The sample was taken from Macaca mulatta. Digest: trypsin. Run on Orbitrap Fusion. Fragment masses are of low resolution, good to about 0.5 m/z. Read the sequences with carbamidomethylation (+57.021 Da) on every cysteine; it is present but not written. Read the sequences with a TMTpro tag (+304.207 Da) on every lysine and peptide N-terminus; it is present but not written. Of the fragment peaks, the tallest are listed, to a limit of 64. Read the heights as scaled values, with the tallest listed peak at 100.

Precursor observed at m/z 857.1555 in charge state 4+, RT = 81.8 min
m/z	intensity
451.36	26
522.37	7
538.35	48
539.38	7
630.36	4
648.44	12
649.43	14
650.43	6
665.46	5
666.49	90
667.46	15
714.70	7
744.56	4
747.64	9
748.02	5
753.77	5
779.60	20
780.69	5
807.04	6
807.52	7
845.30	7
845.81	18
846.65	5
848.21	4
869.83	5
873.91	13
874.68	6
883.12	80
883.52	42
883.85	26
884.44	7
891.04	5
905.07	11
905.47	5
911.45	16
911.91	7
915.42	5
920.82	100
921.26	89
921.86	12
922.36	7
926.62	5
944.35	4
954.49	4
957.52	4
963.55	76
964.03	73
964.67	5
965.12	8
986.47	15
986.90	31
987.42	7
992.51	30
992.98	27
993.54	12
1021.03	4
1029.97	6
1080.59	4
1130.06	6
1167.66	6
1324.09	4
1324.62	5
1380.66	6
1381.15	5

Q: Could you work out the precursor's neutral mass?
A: Mass (neutral) 3424.593 Da, computed as (m/z − 1.00728) × 4.

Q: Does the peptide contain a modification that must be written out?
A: No modifications to list.

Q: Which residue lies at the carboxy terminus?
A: Lysine (K)

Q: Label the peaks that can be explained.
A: 451.36: y1 +K, 538.35: y2 +S, 666.49: y3 +Q, 779.60: y4 +I, 1167.66: y7 +CDL, 649.43: b3 +AIC, 1029.97: b14(2+), 1080.59: b15(2+) +T, 1130.06: b16(2+) +V, 1324.09: b19(2+) +CDL, 883.12: b19(3+), 920.82: b20(3+) +I, 992.51: b22(3+) +QS, 648.44: y3-H2O, 963.55: b21(3+) or b13-H2O(2+), 539.38: y2 isotope, 650.43: b3 isotope, 667.46: y3 isotope, 780.69: y4 isotope

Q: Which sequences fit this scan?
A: AICCSDHLHCCPQDTVCDLIQSK [0.99]